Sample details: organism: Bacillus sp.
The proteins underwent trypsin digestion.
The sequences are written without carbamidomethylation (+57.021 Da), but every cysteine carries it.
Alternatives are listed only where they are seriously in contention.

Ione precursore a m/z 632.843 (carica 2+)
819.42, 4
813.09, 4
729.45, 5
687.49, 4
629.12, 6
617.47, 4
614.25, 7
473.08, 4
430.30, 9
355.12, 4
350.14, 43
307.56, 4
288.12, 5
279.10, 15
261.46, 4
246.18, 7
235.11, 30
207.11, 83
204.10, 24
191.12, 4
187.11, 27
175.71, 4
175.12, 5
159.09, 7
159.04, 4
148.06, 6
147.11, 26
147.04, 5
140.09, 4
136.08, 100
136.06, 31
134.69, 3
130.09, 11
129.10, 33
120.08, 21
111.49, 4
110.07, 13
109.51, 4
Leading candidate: AYDVSEAVALVK (99%)
Formula: C57H93N13O19; Monoisotopic mass: 1263.6711 Da; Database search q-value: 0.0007; Residues whose order the peaks leave open: A1-Y2, V4-S5, E6-V8, A9-L10
Peaks accounted for: 129.10 -> y1-18, 130.09 -> y1-17, 136.08 -> immonium Y, 147.11 -> y1, 187.11 -> internal-VS, 207.11 -> a2, 235.11 -> b2, 246.18 -> y2, 279.10 -> internal-YD, 288.12 -> internal-SEA, 350.14 -> b3, 430.30 -> y4, 729.45 -> y7